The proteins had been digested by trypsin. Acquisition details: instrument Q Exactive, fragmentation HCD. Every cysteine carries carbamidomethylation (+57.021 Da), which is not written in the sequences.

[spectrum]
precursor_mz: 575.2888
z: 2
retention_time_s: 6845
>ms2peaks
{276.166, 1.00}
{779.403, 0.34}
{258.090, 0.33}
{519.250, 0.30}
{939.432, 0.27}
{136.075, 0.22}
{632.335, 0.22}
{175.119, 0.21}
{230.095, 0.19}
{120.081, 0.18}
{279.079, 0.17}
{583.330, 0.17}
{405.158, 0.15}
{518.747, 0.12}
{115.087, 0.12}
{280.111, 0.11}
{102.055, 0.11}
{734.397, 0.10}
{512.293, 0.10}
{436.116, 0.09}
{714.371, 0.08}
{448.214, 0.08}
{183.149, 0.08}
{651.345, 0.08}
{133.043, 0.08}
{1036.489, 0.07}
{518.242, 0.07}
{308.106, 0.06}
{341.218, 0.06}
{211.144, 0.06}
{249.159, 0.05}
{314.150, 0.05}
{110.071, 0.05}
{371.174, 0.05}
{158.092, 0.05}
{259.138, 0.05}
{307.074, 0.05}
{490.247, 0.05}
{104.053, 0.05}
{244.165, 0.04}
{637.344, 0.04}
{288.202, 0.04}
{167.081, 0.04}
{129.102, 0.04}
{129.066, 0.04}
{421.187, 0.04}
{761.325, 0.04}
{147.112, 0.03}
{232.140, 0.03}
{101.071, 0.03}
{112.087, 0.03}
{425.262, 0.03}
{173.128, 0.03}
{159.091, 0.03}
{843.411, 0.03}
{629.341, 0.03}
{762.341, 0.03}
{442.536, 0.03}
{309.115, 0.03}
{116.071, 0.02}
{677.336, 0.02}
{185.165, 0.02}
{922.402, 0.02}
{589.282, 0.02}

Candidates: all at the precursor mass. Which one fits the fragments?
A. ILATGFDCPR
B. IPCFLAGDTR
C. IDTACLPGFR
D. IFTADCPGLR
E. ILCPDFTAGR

The answer is B, IPCFLAGDTR. Series b and y, matched ions: 3 for A, 12 for B, 3 for C, 4 for D and 4 for E.

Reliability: firm
Peak assignments:
int AG-CO	101.071
immonium R-NH3	112.087
immonium F	120.081
int AG	129.066
immonium C(cam)	133.043
y1-NH3	158.092
y1	175.119
a2	183.149
b2	211.144
int PC-CO	230.095
int PC	258.090
y2-NH3	259.138
y2	276.166
int CF-CO	280.111
int CF	308.106
b3	371.174
int PCF	405.158
int CFL	421.187
y4	448.214
a4	490.247
b4	518.242
y9++	518.747
y5	519.250
int PCFLA	589.282
y6	632.335
y7	779.403
y8-NH3	922.402
y8	939.432
y9	1036.489